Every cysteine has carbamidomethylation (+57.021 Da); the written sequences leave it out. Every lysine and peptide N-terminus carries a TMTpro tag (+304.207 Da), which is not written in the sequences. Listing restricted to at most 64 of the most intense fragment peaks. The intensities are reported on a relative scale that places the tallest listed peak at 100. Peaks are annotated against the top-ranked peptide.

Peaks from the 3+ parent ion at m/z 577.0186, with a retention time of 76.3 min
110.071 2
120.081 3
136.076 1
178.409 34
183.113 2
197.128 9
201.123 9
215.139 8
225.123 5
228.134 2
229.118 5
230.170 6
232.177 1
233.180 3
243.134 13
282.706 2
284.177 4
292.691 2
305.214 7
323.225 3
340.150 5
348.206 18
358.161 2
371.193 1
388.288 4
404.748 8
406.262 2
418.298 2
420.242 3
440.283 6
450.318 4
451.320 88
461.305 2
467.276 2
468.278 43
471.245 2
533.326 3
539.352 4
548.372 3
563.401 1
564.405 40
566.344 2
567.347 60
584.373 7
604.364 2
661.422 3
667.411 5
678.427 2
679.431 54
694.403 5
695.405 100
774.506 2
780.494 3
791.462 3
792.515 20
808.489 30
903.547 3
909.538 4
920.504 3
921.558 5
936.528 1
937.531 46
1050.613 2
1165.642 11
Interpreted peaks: 451.320 is y1, 564.405 is y2, 282.706 is y2 2+, 679.431 is y3, 792.515 is y4, 921.558 is y5, 468.278 is b1, 567.347 is b2, 695.405 is b3, 808.489 is b4, 937.531 is b5, 1050.613 is b6, 1165.642 is b7, 661.422 is y3-H2O, 774.506 is y4-H2O, 903.547 is y5-H2O, 791.462 is b4-NH3, 920.504 is b5-NH3, 440.283 is a1, 539.352 is a2, 667.411 is a3, 780.494 is a4, 909.538 is a5, 201.123 is internal ID-CO, 215.139 is internal LE-CO, 225.123 is internal LE-H2O, 228.134 is internal VQ, 229.118 is internal ID, 243.134 is internal LE, 340.150 is internal EID-H2O, 358.161 is internal EID, 371.193 is internal QLE, 471.245 is internal LEID, 136.076 is imm. Y, 305.214 is intact tag
Likeliest peptide: YVQLEIDIK, 99%
Calculated monoisotopic mass: 1728.0319 Da; Precursor mass error: +1.2 ppm; Explained intensity: 81%; Bond coverage: 8 of 8; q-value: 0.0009; Taxon: Homo sapiens; Peptide ends: one end was not made by the enzyme

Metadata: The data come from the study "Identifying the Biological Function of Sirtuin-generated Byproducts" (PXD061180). The analysed material came from Homo sapiens. The study asks whether O-acetyl-ADP-ribose, a byproduct of sirtuin deacetylation, and related metabolites bind proteins. HCT116 cell lysates were treated with water or each metabolite, heated over a temperature gradient, and the soluble proteome was quantified in one TMTpro multiplex using a proteome integral solubility (PISA) assay. The runs are basic reversed-phase fractions of that single multiplex. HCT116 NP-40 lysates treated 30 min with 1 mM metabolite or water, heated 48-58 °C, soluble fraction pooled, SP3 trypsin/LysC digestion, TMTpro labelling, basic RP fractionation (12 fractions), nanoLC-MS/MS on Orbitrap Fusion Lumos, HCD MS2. Experimental condition: strain: HCT116; material: cell lysate; extract: soluble fraction after 48-58 °C heat gradient; multiplexed treatments: water control, O-acetyl-ADP-ribose, ADP-ribose, nicotinamide, NAD, AMP (1 mM each). Cleavage enzyme: trypsin. Precursors were fragmented using HCD; instrument: Orbitrap Fusion Lumos.